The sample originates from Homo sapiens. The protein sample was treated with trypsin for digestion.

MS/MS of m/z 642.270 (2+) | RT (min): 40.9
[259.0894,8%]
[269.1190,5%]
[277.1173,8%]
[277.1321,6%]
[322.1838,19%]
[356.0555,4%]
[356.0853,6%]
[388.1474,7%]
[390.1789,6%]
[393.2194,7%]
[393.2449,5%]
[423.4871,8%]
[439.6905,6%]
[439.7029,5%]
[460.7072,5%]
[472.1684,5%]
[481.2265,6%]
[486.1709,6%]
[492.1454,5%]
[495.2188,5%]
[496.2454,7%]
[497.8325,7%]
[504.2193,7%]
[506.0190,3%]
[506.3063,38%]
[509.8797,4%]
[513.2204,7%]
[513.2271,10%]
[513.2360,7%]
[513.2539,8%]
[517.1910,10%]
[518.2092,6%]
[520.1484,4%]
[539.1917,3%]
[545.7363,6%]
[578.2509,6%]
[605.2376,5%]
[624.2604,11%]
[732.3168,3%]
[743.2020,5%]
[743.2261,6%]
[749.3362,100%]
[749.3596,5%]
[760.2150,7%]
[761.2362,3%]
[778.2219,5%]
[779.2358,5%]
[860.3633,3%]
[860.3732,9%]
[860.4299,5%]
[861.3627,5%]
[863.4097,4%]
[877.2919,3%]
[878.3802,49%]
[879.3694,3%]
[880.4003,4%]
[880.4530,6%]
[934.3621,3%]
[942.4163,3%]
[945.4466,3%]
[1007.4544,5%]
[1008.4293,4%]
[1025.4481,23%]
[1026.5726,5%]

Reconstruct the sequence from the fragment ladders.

Precursor m/z 642.270 at 2+ works out to 1282.525 Da neutral mass.

Here is the y series, read from the C-terminus and starting from water plus a proton (19.018):
y2 322.1838: +303.1660 = a gap that fits F + R (order open)
y3 393.2194: +71.0356 = A
y4 506.3063: +113.0869 = L/I
y5 749.3362: +243.0299 = Y(+79.97)
y6 878.3802: +129.0440 = E
y7 1025.4481: +147.0679 = F
From the final y ion to the full peptide (MH+): 258.08 = maybe E + E

In the b series, reading runs from the N-terminus and begins at a proton (1.007):
b2 259.0894: +258.0821 = maybe E + E
b 778.2219: +519.1325 = a gap of unknown composition

What the steps support is (258.0821 Da)FEY(ph)LA(303.1660 Da); they leave the rest open. Any L could be I.

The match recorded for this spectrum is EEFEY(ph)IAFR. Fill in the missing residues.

258.0821 Da is EE, whose residues add up to 258.085.
303.1660 Da is FR, whose residues add up to 303.170.
Total: 1282.527 Da calculated, 1282.525 Da from the precursor.

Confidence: high, 99%
Fragment ions: y2 322.18, y3 393.22, y4 506.31, y5 749.34, y6 878.38, y6++ 439.69, y7 1025.45, y7++ 513.23, b2 259.09, b5 778.22, y5-NH3 732.32, y6-H2O 860.37, y6-NH3 861.36, y7-H2O 1007.45, y7-NH3 1008.43, y7-H2O++ 504.22, b3-H2O 388.15, b4-H2O 517.19, b5-H2O 760.22, internal EF 277.12, internal FEY(ph) 520.15